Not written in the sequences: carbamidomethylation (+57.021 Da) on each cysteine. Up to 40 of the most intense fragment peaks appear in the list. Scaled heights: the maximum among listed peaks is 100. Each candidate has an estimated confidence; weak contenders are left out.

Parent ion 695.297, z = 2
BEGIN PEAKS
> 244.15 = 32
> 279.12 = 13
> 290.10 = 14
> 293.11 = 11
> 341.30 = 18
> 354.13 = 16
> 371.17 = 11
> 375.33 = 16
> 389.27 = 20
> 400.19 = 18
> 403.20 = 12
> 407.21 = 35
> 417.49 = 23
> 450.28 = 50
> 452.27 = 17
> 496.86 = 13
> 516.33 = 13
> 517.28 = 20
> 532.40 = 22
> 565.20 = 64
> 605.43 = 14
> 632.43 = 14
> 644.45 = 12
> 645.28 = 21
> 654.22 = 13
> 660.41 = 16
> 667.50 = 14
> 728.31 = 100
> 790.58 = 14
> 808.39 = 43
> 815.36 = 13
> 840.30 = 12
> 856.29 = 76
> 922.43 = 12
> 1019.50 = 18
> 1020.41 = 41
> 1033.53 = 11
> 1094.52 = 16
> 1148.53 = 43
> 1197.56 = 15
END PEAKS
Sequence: QLEYQYDCDR
Confidence: 99%
Alternative assignments: none in contention
Chemical formula: C58H84N16O22S; Calculated mass: 1388.5667 Da; Bond coverage: 7 of 9; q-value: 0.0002; Residues the ladder does not order: Q1-L2, D9-R10
Marked peaks: 290.10 = y2; 354.13 = b3-NH3; 371.17 = b3; 450.28 = y3; 516.33 = b4-H2O; 517.28 = b4-NH3; 565.20 = y4; 644.45 = b5-H2O; 645.28 = b5-NH3; 728.31 = y5; 808.39 = b6-NH3; 856.29 = y6; 922.43 = b7-H2O; 1019.50 = y7; 1148.53 = y8; 1197.56 = b9-H2O

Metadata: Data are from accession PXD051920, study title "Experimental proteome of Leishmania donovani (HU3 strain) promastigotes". Sample from Leishmania donovani. Experimental condition: strain: HU3; material: promastigote cells; time: mid-logarithmic growth phase; medium: RPMI with 10% fetal bovine serum and hemin. Peptides were produced with trypsin as the protease. The peptides were measured on LTQ Orbitrap Velos. Fragment tolerance: 0.5 m/z.